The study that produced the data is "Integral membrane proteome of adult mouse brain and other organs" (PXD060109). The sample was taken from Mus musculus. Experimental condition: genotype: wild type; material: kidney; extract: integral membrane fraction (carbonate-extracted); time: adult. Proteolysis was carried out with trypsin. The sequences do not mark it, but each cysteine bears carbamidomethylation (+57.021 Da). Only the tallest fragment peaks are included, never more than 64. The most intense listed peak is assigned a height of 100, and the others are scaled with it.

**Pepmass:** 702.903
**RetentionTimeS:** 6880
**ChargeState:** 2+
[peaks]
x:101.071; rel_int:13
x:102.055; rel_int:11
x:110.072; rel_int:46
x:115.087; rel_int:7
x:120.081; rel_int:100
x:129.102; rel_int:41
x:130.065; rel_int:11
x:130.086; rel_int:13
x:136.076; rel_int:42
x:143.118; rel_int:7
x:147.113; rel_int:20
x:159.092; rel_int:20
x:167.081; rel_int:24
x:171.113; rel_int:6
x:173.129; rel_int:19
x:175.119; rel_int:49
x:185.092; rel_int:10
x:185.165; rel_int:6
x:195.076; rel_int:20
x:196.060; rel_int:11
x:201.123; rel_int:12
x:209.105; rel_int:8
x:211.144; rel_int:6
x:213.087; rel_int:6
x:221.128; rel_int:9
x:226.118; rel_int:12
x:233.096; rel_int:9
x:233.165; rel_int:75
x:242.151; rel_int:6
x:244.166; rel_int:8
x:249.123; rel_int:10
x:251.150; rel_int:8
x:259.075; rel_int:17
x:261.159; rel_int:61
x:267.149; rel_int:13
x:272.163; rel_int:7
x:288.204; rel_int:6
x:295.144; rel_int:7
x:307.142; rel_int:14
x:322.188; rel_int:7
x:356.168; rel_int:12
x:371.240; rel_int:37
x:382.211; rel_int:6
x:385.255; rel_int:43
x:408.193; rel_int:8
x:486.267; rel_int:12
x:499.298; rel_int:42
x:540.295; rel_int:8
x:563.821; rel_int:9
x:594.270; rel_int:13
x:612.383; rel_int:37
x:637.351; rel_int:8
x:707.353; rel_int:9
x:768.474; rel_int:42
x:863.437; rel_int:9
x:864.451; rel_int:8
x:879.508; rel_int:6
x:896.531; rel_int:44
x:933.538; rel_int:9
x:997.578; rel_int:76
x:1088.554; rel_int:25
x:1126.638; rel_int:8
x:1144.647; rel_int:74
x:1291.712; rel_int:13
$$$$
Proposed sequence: IFFTQK[Formyl]LNPIR (probable, 90%)
Matched intensity: 56%
Source protein: Low-density lipoprotein receptor-related protein 2 (Lrp2, A2ARV4)
Location: 2434-2444
Assigned peaks: y1 175.119 | y2 288.204 | y3 385.255 | y4 499.298 | y5 612.383 | y6 768.474 | y7 896.531 | y8 997.578 | y9 1144.647 | y10 1291.712 | b2 261.159 | y7-NH3 879.508 | y9-H2O 1126.638 | y9-H2O++ 563.821 | y10-H2O++ 637.351 | a2 233.165 | internal PI 211.144 | internal FT-CO 221.128 | internal FT 249.123 | internal FF-CO 267.149 | internal FF 295.144 | Imm-Q 101.071 | Imm-F 120.081